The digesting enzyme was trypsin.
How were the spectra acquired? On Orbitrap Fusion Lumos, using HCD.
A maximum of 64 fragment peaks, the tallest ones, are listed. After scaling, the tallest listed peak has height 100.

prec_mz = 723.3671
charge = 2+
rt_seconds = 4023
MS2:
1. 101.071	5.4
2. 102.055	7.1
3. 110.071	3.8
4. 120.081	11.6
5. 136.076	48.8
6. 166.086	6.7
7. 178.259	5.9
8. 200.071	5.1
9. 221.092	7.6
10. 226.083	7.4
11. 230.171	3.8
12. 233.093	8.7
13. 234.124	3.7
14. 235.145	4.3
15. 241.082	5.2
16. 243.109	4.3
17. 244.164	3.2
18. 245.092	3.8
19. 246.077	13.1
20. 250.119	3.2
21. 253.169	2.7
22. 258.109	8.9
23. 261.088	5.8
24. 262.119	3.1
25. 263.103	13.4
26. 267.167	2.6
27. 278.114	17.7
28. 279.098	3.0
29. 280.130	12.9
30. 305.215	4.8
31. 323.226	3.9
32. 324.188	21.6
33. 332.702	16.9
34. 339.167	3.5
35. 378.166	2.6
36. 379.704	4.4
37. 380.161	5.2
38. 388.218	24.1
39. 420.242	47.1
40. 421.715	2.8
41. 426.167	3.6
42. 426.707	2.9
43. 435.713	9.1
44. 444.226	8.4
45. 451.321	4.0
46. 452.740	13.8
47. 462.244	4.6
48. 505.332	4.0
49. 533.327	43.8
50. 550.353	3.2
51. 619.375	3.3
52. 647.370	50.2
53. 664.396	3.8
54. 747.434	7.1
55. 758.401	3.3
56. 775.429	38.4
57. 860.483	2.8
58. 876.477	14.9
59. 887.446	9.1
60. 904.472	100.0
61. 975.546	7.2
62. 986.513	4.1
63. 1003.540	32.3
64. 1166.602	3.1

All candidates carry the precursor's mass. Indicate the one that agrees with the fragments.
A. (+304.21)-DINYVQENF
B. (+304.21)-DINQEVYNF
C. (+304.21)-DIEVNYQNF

Answer: B
b and y ion matches: 6 for A, 9 for B and 5 for C.

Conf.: confident
Assignments:
101.07 → imm(Q)
102.06 → imm(E)
120.08 → imm(F)
136.08 → imm(Y)
166.09 → y1
243.11 → int NQ
250.12 → int YN-CO
258.11 → int QE
262.12 → y2-H2O
263.10 → y2-NH3
278.11 → int YN
280.13 → y2
305.22 → tag ion
420.24 → b1
426.17 → y3-NH3
505.33 → a2
533.33 → b2
619.38 → a3
647.37 → b3
747.43 → a4
758.40 → b4-NH3
775.43 → b4
876.48 → a5
887.45 → b5-NH3
904.47 → b5
975.55 → a6
986.51 → b6-NH3
1003.54 → b6
1166.60 → b7